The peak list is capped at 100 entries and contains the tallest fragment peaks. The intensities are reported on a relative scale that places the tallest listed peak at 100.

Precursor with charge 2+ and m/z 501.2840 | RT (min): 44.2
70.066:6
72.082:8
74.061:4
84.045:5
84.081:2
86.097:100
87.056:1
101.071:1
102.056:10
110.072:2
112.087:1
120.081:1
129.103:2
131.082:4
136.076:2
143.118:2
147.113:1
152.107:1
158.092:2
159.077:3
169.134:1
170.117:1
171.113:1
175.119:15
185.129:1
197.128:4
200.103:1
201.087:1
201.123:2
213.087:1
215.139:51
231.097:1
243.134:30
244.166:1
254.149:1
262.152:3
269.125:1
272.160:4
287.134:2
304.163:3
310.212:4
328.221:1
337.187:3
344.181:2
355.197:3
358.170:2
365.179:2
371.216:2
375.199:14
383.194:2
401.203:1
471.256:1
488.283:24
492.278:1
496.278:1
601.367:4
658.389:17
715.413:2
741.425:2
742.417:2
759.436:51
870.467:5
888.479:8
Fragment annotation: {"T immonium": 74.061, "E-H2O immonium": 84.045, "L/I immonium": 86.097, "E immonium": 102.056, "R-NH3 immonium": 112.087, "TG-CO internal": 131.082, "GI-CO internal": 143.118, "y1-NH3": 158.092, "TG internal": 159.077, "GI internal": 171.113, "y1": 175.119, "LA internal": 185.129, "AE internal": 201.087, "ET-H2O internal": 213.087, "a2": 215.139, "ET internal": 231.097, "b2": 243.134, "TGI-H2O internal": 254.149, "TGI internal": 272.160, "y2-NH3": 287.134, "y2": 304.163, "b3": 344.181, "y3-NH3": 358.170, "y7-H2O²⁺": 371.216, "y3": 375.199, "b4-H2O": 383.194, "b4": 401.203, "y4-NH3": 471.256, "y4": 488.283, "parent-H2O²⁺": 492.278, "b5-H2O": 496.278, "y5": 601.367, "y6": 658.389, "y7-H2O": 741.425, "y7-NH3": 742.417, "y7": 759.436, "y8-H2O": 870.467, "y8": 888.479}
Best match: LETGILAER
Confidence in the match: 0.99
Elemental formula: C43H76N12O15; Monoisotopic mass: 1000.5553 Da; Mass error: -1.9 ppm; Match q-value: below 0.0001; Protein match: Uncharacterized protein (Pden_1983, A1B3I1); Position in protein: 176-184

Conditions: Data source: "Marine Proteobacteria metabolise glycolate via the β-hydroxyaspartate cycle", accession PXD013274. Material from Paracoccus denitrificans PD1222 was analysed. Sample details: strain: PD1222; material: cells; time: mid-exponential phase; extract: SDS lysate, tryptic peptides (SP3). The proteins had been digested by trypsin. Spectrometer: Q Exactive.